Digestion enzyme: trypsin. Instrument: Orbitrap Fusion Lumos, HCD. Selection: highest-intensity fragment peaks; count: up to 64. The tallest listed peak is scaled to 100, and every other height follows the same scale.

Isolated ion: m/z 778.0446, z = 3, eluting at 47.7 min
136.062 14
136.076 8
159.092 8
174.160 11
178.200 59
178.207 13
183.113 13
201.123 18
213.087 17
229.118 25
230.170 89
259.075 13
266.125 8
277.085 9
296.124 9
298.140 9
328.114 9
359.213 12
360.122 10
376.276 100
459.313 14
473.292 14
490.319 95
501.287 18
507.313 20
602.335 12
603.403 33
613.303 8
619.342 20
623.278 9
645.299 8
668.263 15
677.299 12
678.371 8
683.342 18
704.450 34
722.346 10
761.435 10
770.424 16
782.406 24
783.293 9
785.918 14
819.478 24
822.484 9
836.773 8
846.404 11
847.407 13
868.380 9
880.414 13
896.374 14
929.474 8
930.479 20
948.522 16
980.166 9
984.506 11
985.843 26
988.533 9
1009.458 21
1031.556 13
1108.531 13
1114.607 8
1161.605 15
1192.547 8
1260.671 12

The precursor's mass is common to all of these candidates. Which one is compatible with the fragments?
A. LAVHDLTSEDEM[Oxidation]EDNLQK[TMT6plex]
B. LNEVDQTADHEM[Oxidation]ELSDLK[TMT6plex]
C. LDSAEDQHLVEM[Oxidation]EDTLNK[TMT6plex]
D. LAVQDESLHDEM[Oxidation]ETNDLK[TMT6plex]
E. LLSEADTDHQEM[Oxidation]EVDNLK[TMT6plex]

Choice C (LDSAEDQHLVEM[Oxidation]EDTLNK[TMT6plex]). Per candidate, the matched b and y ions number 1 for A, 1 for B, 10 for C, 4 for D and 2 for E.

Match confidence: secure, 99%
Marked peaks:
m/z 201.123: a2+
m/z 229.118: b2+
m/z 230.170: intact tag
m/z 298.140: b3-H2O+
m/z 376.276: y1+
m/z 473.292: y2-NH3+
m/z 490.319: y2+
m/z 603.403: y3+
m/z 704.450: y4+
m/z 819.478: y5+
m/z 868.380: a8+
m/z 896.374: b8+
m/z 948.522: y6+
m/z 1009.458: b9+
m/z 1031.556: y7-CH4SO+
m/z 1108.531: b10+